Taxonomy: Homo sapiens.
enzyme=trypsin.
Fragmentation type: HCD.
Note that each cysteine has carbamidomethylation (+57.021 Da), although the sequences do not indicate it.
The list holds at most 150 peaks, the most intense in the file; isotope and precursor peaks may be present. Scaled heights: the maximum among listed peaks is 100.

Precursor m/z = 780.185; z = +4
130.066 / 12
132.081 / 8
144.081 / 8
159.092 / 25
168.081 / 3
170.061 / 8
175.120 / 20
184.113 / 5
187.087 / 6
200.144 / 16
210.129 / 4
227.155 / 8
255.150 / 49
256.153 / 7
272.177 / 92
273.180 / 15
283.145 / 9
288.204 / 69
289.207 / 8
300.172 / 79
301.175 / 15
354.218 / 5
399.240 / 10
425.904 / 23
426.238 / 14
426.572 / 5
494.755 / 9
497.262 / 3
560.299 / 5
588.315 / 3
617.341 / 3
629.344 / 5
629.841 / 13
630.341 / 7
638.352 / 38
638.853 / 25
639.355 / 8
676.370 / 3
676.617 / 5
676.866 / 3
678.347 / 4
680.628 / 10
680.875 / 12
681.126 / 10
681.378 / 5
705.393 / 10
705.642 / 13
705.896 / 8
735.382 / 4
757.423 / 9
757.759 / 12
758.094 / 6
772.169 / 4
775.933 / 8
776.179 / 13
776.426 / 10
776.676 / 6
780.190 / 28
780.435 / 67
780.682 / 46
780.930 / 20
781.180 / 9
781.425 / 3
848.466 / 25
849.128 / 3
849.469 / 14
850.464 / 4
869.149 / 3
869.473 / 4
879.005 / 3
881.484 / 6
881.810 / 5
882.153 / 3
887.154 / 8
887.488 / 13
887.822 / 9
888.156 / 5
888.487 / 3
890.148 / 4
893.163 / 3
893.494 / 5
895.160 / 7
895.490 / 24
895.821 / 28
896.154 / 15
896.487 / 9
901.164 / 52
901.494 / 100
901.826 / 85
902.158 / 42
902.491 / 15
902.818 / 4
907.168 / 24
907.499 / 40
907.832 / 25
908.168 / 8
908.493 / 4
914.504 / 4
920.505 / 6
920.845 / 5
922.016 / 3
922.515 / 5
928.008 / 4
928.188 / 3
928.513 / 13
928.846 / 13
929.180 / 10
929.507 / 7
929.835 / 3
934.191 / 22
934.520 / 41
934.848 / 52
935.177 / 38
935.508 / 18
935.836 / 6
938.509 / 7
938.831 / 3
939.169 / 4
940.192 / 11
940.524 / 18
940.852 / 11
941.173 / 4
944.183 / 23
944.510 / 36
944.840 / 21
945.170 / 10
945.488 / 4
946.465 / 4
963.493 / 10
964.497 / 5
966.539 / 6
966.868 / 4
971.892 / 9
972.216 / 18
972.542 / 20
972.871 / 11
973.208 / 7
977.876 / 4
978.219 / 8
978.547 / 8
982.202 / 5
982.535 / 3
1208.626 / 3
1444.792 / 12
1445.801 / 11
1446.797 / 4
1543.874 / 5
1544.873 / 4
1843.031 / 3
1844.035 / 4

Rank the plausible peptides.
{"WLVPGWRLGWILIHDRRDIFGNEIR": "99%"}

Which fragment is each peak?
159.092 immonium W
175.120 y1
272.177 a2
273.180 a2 13C
288.204 y2
289.207 y2 13C
300.172 b2
301.175 b2 13C
399.240 b3
425.904 y10(3+)
426.238 y10(3+) 13C
426.572 y10(3+) 13C2
497.262 internal-PGWR
560.299 y9(2+)
588.315 y5
617.341 b10-18(2+)
629.344 y10-18(2+)
629.841 y10-17(2+)
630.341 y10-17(2+) 13C
638.352 y10(2+)
638.853 y10(2+) 13C
639.355 y10(2+) 13C2
680.628 y22(4+)
680.875 y22(4+) 13C
681.126 y22(4+) 13C2
681.378 y22(4+) 13C3
705.393 y23(4+)
705.642 y23(4+) 13C
705.896 y23(4+) 13C2
735.382 y6
757.423 b18(3+)
757.759 b18(3+) 13C
758.094 b18(3+) 13C2
775.933 parent-17(4+)
776.179 parent-17(4+) 13C
776.426 parent-17(4+) 13C2
776.676 parent-17(4+) 13C3
848.466 y7
849.469 y7 13C
850.464 y7 13C2
895.490 b7
896.487 b7 13C
901.164 b22(3+)
901.494 b22(3+) 13C
901.826 b22(3+) 13C2
902.158 b22(3+) 13C3
907.168 y22(3+)
907.499 y22(3+) 13C
907.832 y22(3+) 13C2
908.168 y22(3+) 13C3
922.016 b15(2+)
922.515 b15(2+) 13C
940.192 y23(3+)
940.524 y23(3+) 13C
940.852 y23(3+) 13C2
944.183 b23(3+)
944.510 b23(3+) 13C
944.840 b23(3+) 13C2
945.170 b23(3+) 13C3
945.488 y8-18
946.465 y8-17
963.493 y8
964.497 y8 13C
977.876 y24(3+)
978.219 y24(3+) 13C
978.547 y24(3+) 13C2
1843.031 b15
1844.035 b15 13C